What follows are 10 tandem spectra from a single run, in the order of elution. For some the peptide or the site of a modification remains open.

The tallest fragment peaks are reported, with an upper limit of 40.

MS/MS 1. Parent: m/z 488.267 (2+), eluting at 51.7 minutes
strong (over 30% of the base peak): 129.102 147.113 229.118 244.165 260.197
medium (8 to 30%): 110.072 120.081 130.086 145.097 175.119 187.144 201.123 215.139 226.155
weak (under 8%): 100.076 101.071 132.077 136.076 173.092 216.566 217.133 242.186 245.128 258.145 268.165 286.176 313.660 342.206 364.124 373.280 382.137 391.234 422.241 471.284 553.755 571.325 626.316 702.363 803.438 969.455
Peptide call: ATGGPAVFQK
Certainty: 0.55
Other candidates: TVRDLM(ox)PK, probability 0.05
Peaks accounted for for the first candidate: 147.11 (y1), 422.24 (y3), 803.44 (y8), 173.09 (b2), 129.10 (y1-H2O), 130.09 (y1-NH3), 258.15 (y2-NH3), 145.10 (a2), 101.07 (imm(Q)), 120.08 (imm(F))

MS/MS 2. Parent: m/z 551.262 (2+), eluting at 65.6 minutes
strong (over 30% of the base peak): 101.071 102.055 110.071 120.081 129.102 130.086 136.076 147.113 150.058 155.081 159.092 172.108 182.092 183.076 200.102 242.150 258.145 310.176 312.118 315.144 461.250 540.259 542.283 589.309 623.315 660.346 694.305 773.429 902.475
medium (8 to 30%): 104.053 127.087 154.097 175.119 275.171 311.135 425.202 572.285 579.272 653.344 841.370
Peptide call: AMTHVINQGM
Certainty: 0.65
Peaks accounted for: 150.06 (y1), 540.26 (b5), 653.34 (b6), 101.07 (imm(Q)), 104.05 (imm(M)), 110.07 (imm(H))

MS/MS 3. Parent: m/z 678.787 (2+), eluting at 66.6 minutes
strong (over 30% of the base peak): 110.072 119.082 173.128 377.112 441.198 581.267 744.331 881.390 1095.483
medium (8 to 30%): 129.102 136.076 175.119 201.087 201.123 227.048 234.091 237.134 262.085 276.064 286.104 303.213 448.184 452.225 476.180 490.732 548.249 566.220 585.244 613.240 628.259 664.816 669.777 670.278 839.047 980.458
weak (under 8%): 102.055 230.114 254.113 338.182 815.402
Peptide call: TC(cam)DVHYENYR
Certainty: 0.99
Theoretical neutral mass: 1355.5564 Da | Explained intensity: 73% | Protein match: Septin-5 (SEPTIN5, Q99719) | Residues: 299-308 | Cleavage: one end was not made by the enzyme
Peaks accounted for: 175.12 (y1), 338.18 (y2), 452.23 (y3), 581.27 (y4), 744.33 (y5), 881.39 (y6), 441.20 (y6^2+), 980.46 (y7), 490.73 (y7^2+), 1095.48 (y8), 548.25 (y8^2+), 628.26 (y9^2+), 262.09 (b2), 377.11 (b3), 476.18 (b4), 613.24 (b5), 234.09 (a2), 448.18 (a4), 585.24 (a5), 669.78 (parent-H2O^2+), 670.28 (parent-NH3^2+), 237.13 (VH internal), 276.06 (C(cam)D internal), 102.06 (imm(E)), 110.07 (imm(H)), 136.08 (imm(Y))

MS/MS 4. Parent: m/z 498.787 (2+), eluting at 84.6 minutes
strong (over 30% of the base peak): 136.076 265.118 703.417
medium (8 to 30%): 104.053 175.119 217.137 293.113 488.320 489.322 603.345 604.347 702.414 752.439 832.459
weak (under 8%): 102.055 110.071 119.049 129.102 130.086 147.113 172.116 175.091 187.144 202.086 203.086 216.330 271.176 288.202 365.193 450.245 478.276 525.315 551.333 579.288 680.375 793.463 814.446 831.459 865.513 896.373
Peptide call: MINLHIQK
Certainty: 0.75
Peaks accounted for: 147.11 (y1), 525.32 (y4), 752.44 (y6), 865.51 (y7), 129.10 (y1-H2O), 130.09 (y1-NH3), 832.46 (b7-H2O), 217.14 (a2), 104.05 (imm(M)), 110.07 (imm(H))

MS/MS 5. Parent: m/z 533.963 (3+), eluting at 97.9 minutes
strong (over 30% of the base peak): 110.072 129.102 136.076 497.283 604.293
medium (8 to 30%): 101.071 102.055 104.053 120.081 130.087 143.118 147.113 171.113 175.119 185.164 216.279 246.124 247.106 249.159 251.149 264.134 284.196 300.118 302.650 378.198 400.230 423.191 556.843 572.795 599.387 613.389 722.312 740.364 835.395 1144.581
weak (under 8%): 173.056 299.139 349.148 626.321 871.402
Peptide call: N(deam)GSDLGISQKPITIR
Certainty: 0.70
Peaks accounted for: 175.12 (y1), 599.39 (y5), 556.84 (y10^2+), 613.39 (y11^2+), 173.06 (b2), 101.07 (imm(Q))

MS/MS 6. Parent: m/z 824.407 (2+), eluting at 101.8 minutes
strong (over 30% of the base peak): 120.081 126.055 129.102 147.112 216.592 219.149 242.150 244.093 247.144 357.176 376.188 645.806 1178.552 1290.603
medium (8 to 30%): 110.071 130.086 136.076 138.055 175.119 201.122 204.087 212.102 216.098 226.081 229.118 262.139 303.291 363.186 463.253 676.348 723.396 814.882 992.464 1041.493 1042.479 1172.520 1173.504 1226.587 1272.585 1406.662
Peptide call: IQDISVETEDNKEK
Certainty: 0.85
Theoretical neutral mass: 1646.7999 Da | Explained intensity: 26% | Cleavage: one end was not made by the enzyme
Peaks accounted for: 147.11 (y1), 1178.55 (y10), 1406.66 (y12), 242.15 (b2), 357.18 (b3), 129.10 (y1-H2O), 130.09 (y1-NH3)

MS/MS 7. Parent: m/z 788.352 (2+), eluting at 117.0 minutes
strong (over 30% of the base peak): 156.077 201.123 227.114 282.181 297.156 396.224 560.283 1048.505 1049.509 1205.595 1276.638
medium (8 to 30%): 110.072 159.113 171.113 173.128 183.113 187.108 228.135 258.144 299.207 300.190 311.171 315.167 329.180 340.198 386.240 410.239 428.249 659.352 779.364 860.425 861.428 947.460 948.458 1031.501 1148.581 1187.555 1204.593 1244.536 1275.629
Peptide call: ISMGYNMGEAEFAR
Certainty: 0.60
Peaks accounted for: 779.36 (y7), 1244.54 (y11), 201.12 (b2), 183.11 (b2-H2O), 173.13 (a2)

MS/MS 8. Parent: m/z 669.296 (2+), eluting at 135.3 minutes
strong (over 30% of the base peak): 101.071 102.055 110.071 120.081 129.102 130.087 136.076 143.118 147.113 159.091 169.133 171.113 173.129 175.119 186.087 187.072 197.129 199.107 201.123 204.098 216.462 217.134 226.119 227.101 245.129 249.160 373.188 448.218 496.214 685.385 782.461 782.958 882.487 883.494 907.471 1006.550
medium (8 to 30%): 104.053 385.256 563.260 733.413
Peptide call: QFDSPMPSPFQG
Certainty: 0.60
Peaks accounted for: 204.10 (y2), 448.22 (y4), 186.09 (y2-H2O), 187.07 (y2-NH3), 101.07 (a1), 104.05 (imm(M)), 120.08 (imm(F))

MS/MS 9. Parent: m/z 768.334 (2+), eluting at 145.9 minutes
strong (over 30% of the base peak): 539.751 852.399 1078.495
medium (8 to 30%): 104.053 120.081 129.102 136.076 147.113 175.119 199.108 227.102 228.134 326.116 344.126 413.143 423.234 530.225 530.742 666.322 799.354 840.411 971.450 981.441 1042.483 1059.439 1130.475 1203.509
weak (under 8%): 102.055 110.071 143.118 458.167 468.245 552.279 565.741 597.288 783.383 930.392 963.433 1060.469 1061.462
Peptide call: C(pyrocam)SLNPEWNETFR
Certainty: 0.70
Peaks accounted for: 175.12 (y1), 423.23 (y3), 552.28 (y4), 666.32 (y5), 852.40 (y6), 981.44 (y7), 1078.50 (y8), 539.75 (y8^2+), 344.13 (b3), 458.17 (b4), 963.43 (y7-H2O), 1061.46 (y8-NH3), 530.74 (y8-H2O^2+), 326.12 (b3-H2O), 199.11 (PE-CO internal), 227.10 (PE internal), 228.13 (LN internal), 102.06 (imm(E)), 120.08 (imm(F))

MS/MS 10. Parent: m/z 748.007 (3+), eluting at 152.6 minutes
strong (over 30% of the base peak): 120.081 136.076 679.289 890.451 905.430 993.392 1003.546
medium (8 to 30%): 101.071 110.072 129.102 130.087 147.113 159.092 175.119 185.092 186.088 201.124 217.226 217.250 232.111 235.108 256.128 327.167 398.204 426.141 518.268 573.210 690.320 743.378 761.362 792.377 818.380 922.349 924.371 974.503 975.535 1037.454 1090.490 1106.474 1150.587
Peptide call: C(cam)VALSDYDLVLAEDEEMNR
Certainty: 0.90
Theoretical neutral mass: 2240.9929 Da | Explained intensity: 21% | Cleavage: one end was not made by the enzyme
Peaks accounted for: 175.12 (y1), 922.35 (y7), 993.39 (y8), 1106.47 (y9), 924.37 (b8), 1037.45 (b9), 232.11 (a2), 136.08 (imm(Y))

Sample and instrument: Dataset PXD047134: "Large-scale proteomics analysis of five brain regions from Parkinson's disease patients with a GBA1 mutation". In terms of species, the sample is from Homo sapiens. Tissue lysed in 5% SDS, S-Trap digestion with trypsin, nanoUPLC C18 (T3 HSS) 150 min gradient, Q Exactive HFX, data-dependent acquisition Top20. The sample: material: brain tissue; clinical group: idiopathic Parkinson's disease. The protease here was trypsin. Acquired with HCD fragmentation.